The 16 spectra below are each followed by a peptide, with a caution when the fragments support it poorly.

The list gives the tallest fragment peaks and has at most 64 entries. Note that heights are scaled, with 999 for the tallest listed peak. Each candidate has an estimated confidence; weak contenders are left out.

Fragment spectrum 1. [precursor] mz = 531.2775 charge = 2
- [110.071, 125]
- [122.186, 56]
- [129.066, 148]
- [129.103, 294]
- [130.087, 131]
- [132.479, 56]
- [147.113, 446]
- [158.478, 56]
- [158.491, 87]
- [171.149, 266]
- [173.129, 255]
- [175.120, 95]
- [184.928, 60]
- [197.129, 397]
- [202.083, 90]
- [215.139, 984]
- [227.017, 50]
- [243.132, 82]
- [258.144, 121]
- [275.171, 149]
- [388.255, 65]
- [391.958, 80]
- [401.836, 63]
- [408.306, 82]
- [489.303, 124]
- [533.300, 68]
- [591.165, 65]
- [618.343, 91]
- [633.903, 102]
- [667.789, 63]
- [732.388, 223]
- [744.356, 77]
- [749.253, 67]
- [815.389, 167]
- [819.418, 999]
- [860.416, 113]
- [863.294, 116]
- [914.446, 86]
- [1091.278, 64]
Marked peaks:
y1 +K: 147.113
y2 +Q: 275.171
y3 +L: 388.255
y4 +T: 489.303
y5 +E: 618.343
y6 +N: 732.388
y7 +S: 819.418
b2 +EI: 243.132
y1-H2O: 129.103
y1-NH3: 130.087
y2-NH3: 258.144
a2: 215.139
internal SN: 202.083
Leading candidate: EISNETLQK (confidence 99%)
Taxon: Escherichia coli

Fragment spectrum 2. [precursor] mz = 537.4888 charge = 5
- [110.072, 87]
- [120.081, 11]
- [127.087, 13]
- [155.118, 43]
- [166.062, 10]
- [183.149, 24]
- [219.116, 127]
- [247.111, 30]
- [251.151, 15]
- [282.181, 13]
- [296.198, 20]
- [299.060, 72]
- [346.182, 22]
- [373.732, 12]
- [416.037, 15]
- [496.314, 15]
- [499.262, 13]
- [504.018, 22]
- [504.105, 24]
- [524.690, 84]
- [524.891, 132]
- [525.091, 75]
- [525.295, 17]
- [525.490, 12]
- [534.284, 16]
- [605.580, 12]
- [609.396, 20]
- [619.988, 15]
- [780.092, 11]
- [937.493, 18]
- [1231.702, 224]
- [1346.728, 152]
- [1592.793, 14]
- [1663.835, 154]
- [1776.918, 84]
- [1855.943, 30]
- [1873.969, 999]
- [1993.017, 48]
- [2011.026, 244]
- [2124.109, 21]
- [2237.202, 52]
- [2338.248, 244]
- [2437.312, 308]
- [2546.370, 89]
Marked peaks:
y11: 1231.702
y12 +D: 1346.728
y14 +MD: 1592.793
y15 +A: 1663.835
y16 +I: 1776.918
y17 +P: 1873.969
y17++: 937.493
y18 +H: 2011.026
y19 +I: 2124.109
y20 +L: 2237.202
y21 +T: 2338.248
y21+++: 780.092
y22 +V: 2437.312
b2 +M(ox)V: 247.111
b3 +V: 346.182
y17-H2O: 1855.943
y18-H2O: 1993.017
b3-CH4SO: 282.181
b5-CH4SO: 496.314
b6-CH4SO: 609.396
a2: 219.116
parent-CH4SO^5: 524.690
internal IH: 251.151
imm H: 110.072
imm F: 120.081
parent-CH4SO^5 isotope: 524.891
parent-CH4SO^5 2nd isotope: 525.091
parent-CH4SO^5 3rd isotope: 525.295
Leading candidate: M(ox)VVTLIHPIAMDDGLRFAIREGGR (confidence 90%)
Taxon: Escherichia coli

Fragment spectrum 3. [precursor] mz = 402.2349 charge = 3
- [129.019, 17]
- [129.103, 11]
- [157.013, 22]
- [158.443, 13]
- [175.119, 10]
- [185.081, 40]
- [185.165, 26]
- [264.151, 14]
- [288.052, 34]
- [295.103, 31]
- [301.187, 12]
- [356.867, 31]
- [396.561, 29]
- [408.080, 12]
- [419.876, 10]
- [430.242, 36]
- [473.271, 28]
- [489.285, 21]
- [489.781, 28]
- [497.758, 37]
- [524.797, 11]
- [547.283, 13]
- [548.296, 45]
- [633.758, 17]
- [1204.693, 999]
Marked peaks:
y1 +R: 175.119
y8++: 489.285
b4: 430.242
b5++ +P: 264.151
y4-NH3: 548.296
parent-NH3+++: 396.561
parent: 1204.693
Leading candidate: ARTTPIARYR (confidence 90%)
Taxon: Escherichia coli

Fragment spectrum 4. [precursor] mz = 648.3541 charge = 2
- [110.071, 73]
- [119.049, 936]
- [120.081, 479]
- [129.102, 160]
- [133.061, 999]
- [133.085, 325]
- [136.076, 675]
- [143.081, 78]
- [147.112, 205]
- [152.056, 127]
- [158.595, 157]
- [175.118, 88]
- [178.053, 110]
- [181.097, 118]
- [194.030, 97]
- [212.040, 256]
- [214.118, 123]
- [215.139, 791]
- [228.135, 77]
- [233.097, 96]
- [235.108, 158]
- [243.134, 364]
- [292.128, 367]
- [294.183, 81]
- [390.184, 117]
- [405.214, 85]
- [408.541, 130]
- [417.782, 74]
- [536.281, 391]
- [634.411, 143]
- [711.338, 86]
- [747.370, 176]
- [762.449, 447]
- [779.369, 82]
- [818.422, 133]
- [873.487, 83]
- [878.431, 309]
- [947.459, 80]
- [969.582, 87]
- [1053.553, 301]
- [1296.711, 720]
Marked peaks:
y1 +K: 147.112
y2 +F: 294.183
y4 +NQ: 536.281
y6 +LI: 762.449
b2 +EI: 243.134
y1-H2O: 129.102
y3-NH3: 405.214
y7-NH3: 873.487
a2: 215.139
imm F: 120.081
imm Y: 136.076
Leading candidate: EIYQLINQFK (confidence 99%)
Taxon: Escherichia coli

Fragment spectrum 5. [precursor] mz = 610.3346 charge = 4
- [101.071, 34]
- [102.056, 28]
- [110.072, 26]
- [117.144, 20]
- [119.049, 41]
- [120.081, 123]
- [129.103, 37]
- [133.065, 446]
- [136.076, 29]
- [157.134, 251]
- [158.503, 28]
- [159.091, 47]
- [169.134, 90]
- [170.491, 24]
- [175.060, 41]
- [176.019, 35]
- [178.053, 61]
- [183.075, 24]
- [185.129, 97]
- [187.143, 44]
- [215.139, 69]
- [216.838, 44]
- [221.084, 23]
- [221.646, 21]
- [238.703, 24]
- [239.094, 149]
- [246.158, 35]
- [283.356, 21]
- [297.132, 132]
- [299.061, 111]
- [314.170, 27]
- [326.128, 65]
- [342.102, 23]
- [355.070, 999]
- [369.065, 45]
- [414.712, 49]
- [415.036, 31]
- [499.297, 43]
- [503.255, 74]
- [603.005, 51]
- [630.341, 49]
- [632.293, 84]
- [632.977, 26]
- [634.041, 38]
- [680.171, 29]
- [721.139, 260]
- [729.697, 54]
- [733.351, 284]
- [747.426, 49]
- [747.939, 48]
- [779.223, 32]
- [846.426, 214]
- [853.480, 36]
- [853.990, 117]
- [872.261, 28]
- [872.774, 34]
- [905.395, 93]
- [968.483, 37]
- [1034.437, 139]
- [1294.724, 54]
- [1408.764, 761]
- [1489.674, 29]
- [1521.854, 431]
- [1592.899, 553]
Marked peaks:
y2 +AR: 246.158
y4 +EQ: 503.255
y5 +E: 632.293
y6 +T: 733.351
y7 +L: 846.426
b10: 1294.724
b11 +N: 1408.764
b12 +L: 1521.854
b13 +A: 1592.899
b14++ +L: 853.480
b15+++ +T: 603.005
y7-H2O++: 414.712
imm Q: 101.071
imm E: 102.056
imm W: 159.091
Leading candidate: TWLRRPELLENLALTEEQAR (confidence 90%)
Taxon: Escherichia coli

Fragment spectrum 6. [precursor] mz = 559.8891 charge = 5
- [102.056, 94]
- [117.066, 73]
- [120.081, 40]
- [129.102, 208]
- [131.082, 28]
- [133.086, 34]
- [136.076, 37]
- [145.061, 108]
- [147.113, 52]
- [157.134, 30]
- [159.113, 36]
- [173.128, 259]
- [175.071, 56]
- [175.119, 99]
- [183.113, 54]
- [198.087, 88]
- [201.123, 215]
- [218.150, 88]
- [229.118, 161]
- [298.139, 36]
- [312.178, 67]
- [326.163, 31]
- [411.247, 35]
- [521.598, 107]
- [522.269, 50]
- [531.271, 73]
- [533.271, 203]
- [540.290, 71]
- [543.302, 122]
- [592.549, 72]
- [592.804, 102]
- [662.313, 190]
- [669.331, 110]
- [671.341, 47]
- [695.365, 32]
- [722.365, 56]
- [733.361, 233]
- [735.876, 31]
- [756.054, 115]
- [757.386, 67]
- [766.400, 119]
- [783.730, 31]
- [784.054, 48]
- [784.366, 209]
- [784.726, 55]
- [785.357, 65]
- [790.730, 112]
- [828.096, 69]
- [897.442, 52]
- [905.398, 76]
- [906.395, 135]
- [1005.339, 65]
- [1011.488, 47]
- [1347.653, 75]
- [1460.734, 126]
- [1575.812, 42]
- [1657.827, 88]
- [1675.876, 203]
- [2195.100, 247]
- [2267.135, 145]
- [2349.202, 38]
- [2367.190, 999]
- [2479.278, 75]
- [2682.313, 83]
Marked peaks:
y1 +R: 175.119
y2 +H: 312.178
y3 +V: 411.247
y4 +E: 540.290
y5 +E: 669.331
y6 +D: 784.366
y7 +I: 897.442
y8 +N: 1011.488
y18: 2195.100
y19+++ +A: 756.054
y20 +T: 2367.190
y23 +DSL: 2682.313
b2 +ID: 229.118
y5-H2O++: 326.163
y20-H2O: 2349.202
b3-H2O: 298.139
a2: 201.123
imm E: 102.056
Leading candidate: IDSLTAVSRQDEKLDINIDEEVHR (confidence 99%)
Taxon: Escherichia coli

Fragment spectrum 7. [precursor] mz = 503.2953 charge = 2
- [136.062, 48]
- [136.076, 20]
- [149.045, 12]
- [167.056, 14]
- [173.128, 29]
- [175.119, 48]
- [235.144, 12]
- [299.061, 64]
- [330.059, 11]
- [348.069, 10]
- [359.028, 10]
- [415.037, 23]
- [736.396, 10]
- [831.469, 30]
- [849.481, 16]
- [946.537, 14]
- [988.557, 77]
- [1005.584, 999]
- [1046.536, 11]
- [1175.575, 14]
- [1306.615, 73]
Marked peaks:
y1 +R: 175.119
y6: 736.396
y7 +I: 849.481
b7: 831.469
parent: 1005.584
imm Y: 136.076
Leading candidate: RIYGVLER (confidence 90%)
Taxon: Escherichia coli

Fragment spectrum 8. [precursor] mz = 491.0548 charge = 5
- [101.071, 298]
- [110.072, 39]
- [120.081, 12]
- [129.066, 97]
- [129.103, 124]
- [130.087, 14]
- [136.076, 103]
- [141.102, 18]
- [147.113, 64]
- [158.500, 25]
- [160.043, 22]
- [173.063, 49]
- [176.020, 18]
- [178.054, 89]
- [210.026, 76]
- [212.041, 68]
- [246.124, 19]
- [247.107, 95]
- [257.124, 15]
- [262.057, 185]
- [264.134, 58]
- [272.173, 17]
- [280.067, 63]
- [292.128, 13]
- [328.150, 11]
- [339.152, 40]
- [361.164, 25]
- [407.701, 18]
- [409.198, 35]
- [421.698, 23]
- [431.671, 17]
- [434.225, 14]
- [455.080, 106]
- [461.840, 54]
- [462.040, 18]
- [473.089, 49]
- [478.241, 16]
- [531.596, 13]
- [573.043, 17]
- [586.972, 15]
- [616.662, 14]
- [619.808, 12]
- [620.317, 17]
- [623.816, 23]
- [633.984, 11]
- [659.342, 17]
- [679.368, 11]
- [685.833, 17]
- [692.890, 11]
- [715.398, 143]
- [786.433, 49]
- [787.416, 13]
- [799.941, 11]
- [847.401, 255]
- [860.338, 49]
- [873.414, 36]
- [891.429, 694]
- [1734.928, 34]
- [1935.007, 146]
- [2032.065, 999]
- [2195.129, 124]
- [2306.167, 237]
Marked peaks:
y1 +K: 147.113
y6: 715.398
y7 +A: 786.433
y12++: 692.890
y15 +HNV: 1734.928
y17 +AE: 1935.007
y18 +P: 2032.065
y19 +Y: 2195.129
b2 +GA: 129.066
b3 +Q: 257.124
y1-H2O: 129.103
y1-NH3: 130.087
y20-NH3: 2306.167
a2: 101.071
internal QY-CO: 264.134
internal QY: 292.128
internal PET: 328.150
imm H: 110.072
imm Y: 136.076
Leading candidate: GAQYPAEHNVGHLYKAPETLQK (confidence 90%)
Taxon: Escherichia coli

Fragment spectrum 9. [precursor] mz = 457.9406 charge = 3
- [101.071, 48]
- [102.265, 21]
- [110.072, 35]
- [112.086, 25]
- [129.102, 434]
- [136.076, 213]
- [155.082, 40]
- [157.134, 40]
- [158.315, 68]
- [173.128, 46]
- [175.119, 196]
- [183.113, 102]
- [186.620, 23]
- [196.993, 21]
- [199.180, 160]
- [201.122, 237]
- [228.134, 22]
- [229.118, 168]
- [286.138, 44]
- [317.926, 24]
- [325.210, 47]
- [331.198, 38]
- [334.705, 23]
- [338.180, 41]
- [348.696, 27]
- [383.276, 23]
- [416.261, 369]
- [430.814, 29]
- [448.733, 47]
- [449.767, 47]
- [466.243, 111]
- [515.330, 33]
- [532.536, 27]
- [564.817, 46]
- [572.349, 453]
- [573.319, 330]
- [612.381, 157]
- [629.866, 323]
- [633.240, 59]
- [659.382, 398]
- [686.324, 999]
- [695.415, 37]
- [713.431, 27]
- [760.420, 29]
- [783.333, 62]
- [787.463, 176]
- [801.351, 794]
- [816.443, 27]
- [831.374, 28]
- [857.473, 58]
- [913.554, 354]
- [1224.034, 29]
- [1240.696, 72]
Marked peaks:
y1 +R: 175.119
y3 +QI: 416.261
y4 +V: 515.330
y5 +G: 572.349
y6 +S: 659.382
y10++: 573.319
y11++ +L: 629.866
b3 +LLR: 383.276
b5 +TQ: 612.381
b6 +T: 713.431
b8 +SG: 857.473
y11-H2O: 1240.696
b6-H2O: 695.415
a2: 199.180
imm Q: 101.071
imm R-NH3: 112.086
Leading candidate: LLRTQTSGVQIR (confidence 99%)
Taxon: Escherichia coli

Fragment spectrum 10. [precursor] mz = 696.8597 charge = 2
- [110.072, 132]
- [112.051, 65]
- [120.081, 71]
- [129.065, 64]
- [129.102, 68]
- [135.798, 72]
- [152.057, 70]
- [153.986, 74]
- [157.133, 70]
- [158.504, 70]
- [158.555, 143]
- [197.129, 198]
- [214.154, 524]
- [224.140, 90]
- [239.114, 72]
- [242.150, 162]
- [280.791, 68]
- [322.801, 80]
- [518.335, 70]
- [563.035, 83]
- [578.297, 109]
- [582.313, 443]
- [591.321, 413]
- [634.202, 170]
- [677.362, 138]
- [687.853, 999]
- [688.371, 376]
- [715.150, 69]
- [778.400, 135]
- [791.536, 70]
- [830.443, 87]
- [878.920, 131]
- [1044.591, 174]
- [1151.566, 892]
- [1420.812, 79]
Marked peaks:
y5: 578.297
y6 +V: 677.362
y7 +T: 778.400
y11: 1151.566
b2 +QI: 242.150
y1-H2O: 129.102
b2-H2O: 224.140
a2: 214.154
parent-H2O++: 687.853
Leading candidate: QITGSQTVSGTWK (confidence 90%)
Taxon: Escherichia coli

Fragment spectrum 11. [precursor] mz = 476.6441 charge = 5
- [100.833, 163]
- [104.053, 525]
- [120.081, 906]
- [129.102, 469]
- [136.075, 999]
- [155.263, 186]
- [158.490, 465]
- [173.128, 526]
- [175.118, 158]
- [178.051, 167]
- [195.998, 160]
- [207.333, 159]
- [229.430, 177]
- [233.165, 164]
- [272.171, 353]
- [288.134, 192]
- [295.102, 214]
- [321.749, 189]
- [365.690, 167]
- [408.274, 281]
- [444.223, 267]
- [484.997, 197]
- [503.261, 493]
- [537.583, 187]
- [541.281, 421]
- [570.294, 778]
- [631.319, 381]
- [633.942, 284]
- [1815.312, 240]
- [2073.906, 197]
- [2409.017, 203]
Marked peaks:
y1 +R: 175.118
y2 +P: 272.171
y10++: 631.319
y12+++ +FV: 503.261
b2 +TW: 288.134
b4 +GV: 444.223
b5 +P: 541.281
imm M: 104.053
imm F: 120.081
Leading candidate: TWGVPMSLFVHKDTEELHPR (confidence 90%)
Taxon: Escherichia coli

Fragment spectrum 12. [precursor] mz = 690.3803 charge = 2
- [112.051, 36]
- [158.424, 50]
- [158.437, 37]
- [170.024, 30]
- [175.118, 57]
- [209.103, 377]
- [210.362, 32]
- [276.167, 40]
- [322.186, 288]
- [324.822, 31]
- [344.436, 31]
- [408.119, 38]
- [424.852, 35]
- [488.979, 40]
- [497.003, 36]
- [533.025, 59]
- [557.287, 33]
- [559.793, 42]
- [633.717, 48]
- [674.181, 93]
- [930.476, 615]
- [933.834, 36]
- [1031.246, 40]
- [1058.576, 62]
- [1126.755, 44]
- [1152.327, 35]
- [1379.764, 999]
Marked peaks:
y1 +R: 175.118
y2 +T: 276.167
y8: 930.476
y9 +K: 1058.576
b2 +AH: 209.103
b3 +L: 322.186
Leading candidate: AHLKPWQSVGTR (confidence 90%)
Taxon: Escherichia coli

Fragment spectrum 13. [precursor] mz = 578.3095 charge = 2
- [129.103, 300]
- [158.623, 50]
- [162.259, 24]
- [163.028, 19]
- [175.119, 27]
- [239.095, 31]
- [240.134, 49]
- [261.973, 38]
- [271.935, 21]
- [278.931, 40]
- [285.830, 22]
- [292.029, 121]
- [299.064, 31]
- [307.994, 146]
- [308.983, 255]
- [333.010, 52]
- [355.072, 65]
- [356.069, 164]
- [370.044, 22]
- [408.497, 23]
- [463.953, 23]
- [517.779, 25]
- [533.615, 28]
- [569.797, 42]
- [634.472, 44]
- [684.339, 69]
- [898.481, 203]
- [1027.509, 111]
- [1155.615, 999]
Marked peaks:
y1 +R: 175.119
y6: 684.339
y8 +TL: 898.481
y9 +E: 1027.509
b2-H2O: 240.134
parent-NH3++: 569.797
parent: 1155.615
Leading candidate: KETLGDVTHR (confidence 90%)
Taxon: Escherichia coli

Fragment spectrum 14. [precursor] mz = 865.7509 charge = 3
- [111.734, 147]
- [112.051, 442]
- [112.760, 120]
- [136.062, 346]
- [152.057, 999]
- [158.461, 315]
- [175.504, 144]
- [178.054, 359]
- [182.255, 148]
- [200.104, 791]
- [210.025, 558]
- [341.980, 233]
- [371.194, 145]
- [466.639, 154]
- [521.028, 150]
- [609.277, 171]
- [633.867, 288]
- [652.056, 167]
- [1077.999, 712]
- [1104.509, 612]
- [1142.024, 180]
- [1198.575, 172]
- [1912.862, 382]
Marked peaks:
y18: 1912.862
y20++ +EI: 1077.999
y21++ +Q: 1142.024
y22++ +L: 1198.575
b2 +AQ: 200.104
internal LQE: 371.194
Leading candidate: AQLQEIAQTKAADM(ox)TGADIEAM(ox)TR (confidence 60%)

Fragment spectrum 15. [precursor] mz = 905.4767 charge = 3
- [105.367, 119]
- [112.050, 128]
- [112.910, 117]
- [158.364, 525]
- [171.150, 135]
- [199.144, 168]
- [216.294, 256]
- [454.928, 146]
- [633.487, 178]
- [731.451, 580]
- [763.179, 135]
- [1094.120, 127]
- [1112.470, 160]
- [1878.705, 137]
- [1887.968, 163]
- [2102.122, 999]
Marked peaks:
y6: 731.451
y18: 2102.122
b2 +VV: 199.144
a2: 171.150
Leading candidate: VVNDNAPQTAKEPDYLDIPAFLRK (confidence 60%)

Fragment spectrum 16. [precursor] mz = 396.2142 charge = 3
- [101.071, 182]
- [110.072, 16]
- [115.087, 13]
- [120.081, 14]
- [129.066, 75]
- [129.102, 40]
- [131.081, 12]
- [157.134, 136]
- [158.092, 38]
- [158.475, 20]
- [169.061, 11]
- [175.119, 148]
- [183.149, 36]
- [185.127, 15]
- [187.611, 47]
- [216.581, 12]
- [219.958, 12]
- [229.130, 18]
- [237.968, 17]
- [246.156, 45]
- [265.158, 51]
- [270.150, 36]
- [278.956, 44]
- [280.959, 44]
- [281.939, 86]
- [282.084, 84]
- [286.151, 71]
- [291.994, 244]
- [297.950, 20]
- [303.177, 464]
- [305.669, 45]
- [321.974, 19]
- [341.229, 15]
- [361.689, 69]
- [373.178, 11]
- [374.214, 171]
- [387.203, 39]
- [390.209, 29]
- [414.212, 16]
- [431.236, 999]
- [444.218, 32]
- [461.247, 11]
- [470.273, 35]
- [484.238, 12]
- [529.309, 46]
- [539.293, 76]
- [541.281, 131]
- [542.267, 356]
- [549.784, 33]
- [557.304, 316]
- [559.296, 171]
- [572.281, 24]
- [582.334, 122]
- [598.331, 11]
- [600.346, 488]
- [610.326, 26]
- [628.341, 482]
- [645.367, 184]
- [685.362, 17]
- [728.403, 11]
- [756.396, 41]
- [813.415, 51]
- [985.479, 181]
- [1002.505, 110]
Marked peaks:
y1 +R: 175.119
y2 +A: 246.156
y3 +G: 303.177
y4 +A: 374.214
y4++: 187.611
y5 +G: 431.236
y6 +Q: 559.296
y10: 1002.505
b2 +AI: 185.127
b3 +R: 341.229
b4 +E: 470.273
b5 +S: 557.304
b6 +A: 628.341
b7 +Q: 756.396
b8 +G: 813.415
y1-NH3: 158.092
y2-NH3: 229.130
y3-NH3: 286.151
y5-NH3: 414.212
y6-NH3: 542.267
y10-NH3: 985.479
y11-NH3++: 549.784
b5-H2O: 539.293
b5-H2O++: 270.150
b6-H2O: 610.326
b6-H2O++: 305.669
a2: 157.134
a5: 529.309
a6: 600.346
a7: 728.403
parent-H2O+++: 390.209
internal GA: 129.066
internal RESA: 444.218
imm Q: 101.071
Leading candidate: AIRESAQGAGAR (confidence 99%)
Taxon: Escherichia coli

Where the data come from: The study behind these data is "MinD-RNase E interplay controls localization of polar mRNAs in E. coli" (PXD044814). Organism: Escherichia coli. Digestion was done with trypsin. The instrument in this experiment was Q Exactive Plus. Processing: isotope clusters collapsed and converted to charge 1; other peaks left as measured.